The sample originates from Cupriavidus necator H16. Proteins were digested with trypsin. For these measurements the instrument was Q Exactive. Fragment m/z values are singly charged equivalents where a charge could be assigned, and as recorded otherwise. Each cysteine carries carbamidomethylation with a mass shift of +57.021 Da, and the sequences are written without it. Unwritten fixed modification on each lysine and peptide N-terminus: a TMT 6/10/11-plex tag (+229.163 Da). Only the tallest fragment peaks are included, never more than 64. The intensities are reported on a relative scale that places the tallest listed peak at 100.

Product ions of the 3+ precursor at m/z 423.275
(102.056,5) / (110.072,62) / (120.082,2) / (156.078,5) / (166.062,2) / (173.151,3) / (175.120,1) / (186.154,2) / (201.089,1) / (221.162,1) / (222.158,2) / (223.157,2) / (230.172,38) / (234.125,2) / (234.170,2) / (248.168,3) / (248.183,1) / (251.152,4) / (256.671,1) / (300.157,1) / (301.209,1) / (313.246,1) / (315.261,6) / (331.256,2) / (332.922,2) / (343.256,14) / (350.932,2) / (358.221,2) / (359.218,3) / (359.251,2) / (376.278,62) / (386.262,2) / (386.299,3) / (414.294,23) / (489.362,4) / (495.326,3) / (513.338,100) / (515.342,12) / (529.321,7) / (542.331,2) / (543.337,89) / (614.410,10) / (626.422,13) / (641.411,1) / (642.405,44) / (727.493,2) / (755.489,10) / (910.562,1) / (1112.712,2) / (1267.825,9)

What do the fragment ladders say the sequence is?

The precursor m/z of 423.275 at charge 3+ translates to a neutral mass of 1266.803 Da.

y-ion ladder, read starting at the C-terminus, from H2O plus a proton (19.018):
y1 376.278: +357.260 = K(+229.16)
y2 513.338: +137.060 = H
y3 626.422: +113.084 = L/I
The gap from the last y ion to the whole peptide (MH+) is 641.39, which corresponds to a gap (residues unknown)

b series, reading in from the N-terminus, initial value a proton (1.007):
b1 343.256: +342.249 = L/I with the terminal +229.16
b2 414.294: +71.038 = A
b3 543.337: +129.043 = E
b4 642.405: +99.068 = V
b5 755.489: +113.084 = L/I
Final b -> MH+ less water: 494.31 = a gap that could be H + K(+229.16)

Answer: the peptide is LAEVLHK, with calculated mass 1266.807 Da. Note that the steps do not separate L from I.

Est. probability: 99%
Peak labels:
- E immonium, 102.056
- H immonium, 110.072
- internal AE, 201.089
- internal LH-CO, 223.157
- intact tag, 230.172
- internal LH, 251.152
- internal AEV, 300.157
- a1, 315.261
- b1, 343.256
- y1-NH3, 359.251
- y1, 376.278
- a2, 386.299
- b2, 414.294
- y2-H2O, 495.326
- y2, 513.338
- a3, 515.342
- b3, 543.337
- a4, 614.410
- y3, 626.422
- b4, 642.405
- a5, 727.493
- b5, 755.489
- prec, 1267.825